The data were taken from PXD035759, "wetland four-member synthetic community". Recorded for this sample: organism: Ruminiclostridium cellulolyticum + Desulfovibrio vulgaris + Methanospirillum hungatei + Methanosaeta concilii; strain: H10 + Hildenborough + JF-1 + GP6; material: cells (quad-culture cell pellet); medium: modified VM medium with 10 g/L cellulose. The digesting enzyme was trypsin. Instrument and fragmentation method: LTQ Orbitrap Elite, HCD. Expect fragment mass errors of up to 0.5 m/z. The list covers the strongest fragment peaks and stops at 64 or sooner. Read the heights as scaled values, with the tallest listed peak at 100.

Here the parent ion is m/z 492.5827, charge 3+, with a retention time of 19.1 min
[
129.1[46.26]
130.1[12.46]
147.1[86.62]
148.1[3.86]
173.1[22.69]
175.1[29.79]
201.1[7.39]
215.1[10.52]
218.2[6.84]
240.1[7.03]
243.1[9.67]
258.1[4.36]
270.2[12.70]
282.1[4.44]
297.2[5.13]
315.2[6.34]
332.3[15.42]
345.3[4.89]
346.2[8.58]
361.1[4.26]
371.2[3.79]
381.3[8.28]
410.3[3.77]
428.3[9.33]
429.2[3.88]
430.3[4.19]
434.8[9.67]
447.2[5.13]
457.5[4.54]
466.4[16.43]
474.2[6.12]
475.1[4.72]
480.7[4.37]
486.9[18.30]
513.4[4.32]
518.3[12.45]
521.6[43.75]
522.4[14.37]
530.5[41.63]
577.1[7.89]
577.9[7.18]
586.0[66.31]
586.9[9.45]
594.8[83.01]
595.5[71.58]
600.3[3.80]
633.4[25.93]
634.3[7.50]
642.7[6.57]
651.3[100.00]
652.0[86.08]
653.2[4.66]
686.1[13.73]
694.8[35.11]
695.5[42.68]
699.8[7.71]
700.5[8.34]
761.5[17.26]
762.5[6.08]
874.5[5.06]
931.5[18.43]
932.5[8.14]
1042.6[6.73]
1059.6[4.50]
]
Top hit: SSIEQGLKDADNAK (99%)
Calculated monoisotopic mass: 1474.7264 Da
Precursor mass error: -0.1 ppm
From protein: ATP synthase subunit b (atpF, B8I575)
Position in protein: 40-53
Protein's organism: Ruminiclostridium cellulolyticum
Observed mass: 1474.726 Da
Ion assignments:
| m/z | ion |
|---|---|
| 147.1 | y(1)+ +K |
| 218.2 | y(2)+ +A |
| 332.3 | y(3)+ +N |
| 447.2 | y(4)+ +D |
| 518.3 | y(5)+ +A |
| 633.4 | y(6)+ +D |
| 761.5 | y(7)+ +K |
| 381.3 | y(7)++ |
| 874.5 | y(8)+ +L |
| 931.5 | y(9)+ +G |
| 466.4 | y(9)++ |
| 1059.6 | y(10)+ +Q |
| 530.5 | y(10)++ |
| 594.8 | y(11)++ +E |
| 651.3 | y(12)++ +I |
| 434.8 | y(12)+++ |
| 694.8 | y(13)++ +S |
| 175.1 | b(2)+ +SS |
| 129.1 | y(1)-H2O+ |
| 201.1 | y(2)-NH3+ |
| 315.2 | y(3)-NH3+ |
| 430.3 | y(4)-NH3+ |
| 586.0 | y(11)-H2O++ |
| 686.1 | y(13)-H2O++ |
| 270.2 | b(3)-H2O+ |
| 486.9 | parent-H2O+++ |
| 634.3 | y(6)+ isotope |
| 762.5 | y(7)+ isotope |
| 932.5 | y(9)+ isotope |